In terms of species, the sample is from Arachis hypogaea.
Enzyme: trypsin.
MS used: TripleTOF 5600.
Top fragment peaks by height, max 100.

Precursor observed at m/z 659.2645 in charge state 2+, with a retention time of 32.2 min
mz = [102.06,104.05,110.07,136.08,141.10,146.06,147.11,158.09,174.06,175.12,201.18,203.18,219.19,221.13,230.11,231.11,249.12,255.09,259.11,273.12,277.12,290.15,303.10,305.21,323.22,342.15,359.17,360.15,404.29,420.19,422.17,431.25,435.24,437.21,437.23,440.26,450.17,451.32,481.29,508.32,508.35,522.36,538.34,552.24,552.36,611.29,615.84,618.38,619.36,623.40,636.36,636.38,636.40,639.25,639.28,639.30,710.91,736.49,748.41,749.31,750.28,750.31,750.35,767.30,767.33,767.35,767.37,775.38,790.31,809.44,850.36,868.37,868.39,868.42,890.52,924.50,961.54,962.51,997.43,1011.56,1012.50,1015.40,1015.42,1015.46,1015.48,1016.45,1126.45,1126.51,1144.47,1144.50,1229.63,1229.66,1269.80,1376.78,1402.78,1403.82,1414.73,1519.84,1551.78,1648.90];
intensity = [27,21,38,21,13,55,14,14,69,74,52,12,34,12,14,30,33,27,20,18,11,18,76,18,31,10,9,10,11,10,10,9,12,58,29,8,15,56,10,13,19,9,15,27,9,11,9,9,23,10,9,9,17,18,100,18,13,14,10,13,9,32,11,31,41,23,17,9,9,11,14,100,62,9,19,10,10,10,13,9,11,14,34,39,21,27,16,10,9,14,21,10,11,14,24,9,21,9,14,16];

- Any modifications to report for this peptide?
  Yes, specifically acetylation on the N-terminus.

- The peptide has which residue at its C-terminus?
  It is arginine (R).

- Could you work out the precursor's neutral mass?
  With 1.00728 as the proton mass, (m/z − 1.00728) × 2 = 1316.514 Da.

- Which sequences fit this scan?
  (+42.01)-MEFTQSDFDR
ID confidence: confident, 99%
Other possibilities: none close

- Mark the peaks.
  639.28 (y5), 868.37 (y7), 303.10 (b2), 175.12 (y1), 174.06 (b1), 437.21 (y3), 146.06 (a1), 767.33 (y6), 1015.46 (y8), 750.31 (y6-17), 102.06 (immonium E), 552.24 (y4), 104.05 (immonium M), 273.12 (y2-17), 290.15 (y2), 450.17 (b3), 158.09 (y1-17), 1144.50 (y9), 850.36 (y7-18), 749.31 (y6-18), 997.43 (y8-18), 420.19 (y3-17), 422.17 (a3)

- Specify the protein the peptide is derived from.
  Mitochondrial import receptor subunit TOM20 (Ahy_A10g050602, A0A445B9X9), residues 40 to 49; the same sequence is also encoded elsewhere (other genes: 1).

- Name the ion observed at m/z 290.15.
  The peak at m/z 290.15 is the ion y2, which here means the last 2 residues (DR), charge 1+.

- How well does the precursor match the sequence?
  With a calculated m/z of 659.2744, the error comes to -15.1 ppm.